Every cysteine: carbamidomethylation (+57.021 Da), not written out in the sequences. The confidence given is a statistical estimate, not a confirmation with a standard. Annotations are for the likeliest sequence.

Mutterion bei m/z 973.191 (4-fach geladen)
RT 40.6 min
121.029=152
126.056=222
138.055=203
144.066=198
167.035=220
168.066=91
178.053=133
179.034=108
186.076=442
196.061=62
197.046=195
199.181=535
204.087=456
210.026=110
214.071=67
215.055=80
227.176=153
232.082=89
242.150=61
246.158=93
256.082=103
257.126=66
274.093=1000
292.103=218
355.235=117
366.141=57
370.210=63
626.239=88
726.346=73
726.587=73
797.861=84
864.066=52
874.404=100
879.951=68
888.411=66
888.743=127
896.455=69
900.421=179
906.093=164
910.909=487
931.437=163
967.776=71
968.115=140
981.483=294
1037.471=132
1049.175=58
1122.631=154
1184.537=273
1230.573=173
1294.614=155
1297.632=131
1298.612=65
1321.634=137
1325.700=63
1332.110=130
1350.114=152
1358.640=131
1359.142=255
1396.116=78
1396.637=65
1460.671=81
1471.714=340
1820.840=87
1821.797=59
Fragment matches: y2 +AR = 246.158 | y7 = 874.404 | y8 +Y = 1037.471 | y9 +F = 1184.537 | y10 +L = 1297.632 | y12^2+ +CH = 797.861 | y14^2+ +PE = 910.909 | y20^2+ = 1230.573 | y22^2+ +GA = 1294.614 | y23^2+ +Q = 1358.640 | y23^3+ = 906.093 | b2 +LI = 227.176 | b3 +Q = 355.235 | b11 = 1122.631 | b16^2+ = 879.951 | y23-NH3^2+ = 1350.114 | a2 = 199.181 | HexNAc fragment oxonium = 138.055 | HexNAc fragment oxonium = 144.066 | HexNAc-2H2O oxonium = 168.066 | HexNAc-H2O oxonium = 186.076 | HexNAc oxonium = 204.087 | NeuAc-H2O oxonium = 274.093 | NeuAc oxonium = 292.103 | HexHexNAc oxonium = 366.141 | Y0^3+ = 981.483 | Y1^3+ = 1049.175 | Y0^2+ = 1471.714 | internal-IQ = 242.150 | internal-QQ = 257.126 | internal-IQGA = 370.210 | y23^2+ 13C = 1359.142
Matches:
* LIQGAPT(O-HexNAc1Hex1NeuAc2)IRGDPECHLFYNEQQEAR [0.90]
PTMs: O-linked sugar of composition HexNAc1Hex1NeuAc2 on T7 | Molecular formula: C163H253N41O67S | Organism: Homo sapiens | Precursor neutral mass: 3888.735 Da

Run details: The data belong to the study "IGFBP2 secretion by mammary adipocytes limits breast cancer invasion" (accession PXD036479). The specimen is from Homo sapiens. Conditions of this sample: material: conditioned medium; extract: GFP-trap immunoprecipitation after DTBP cross-linking. Peptides were generated by digestion with trypsin. Mass spectrometer: Q Exactive HF. Fragmentation method: HCD.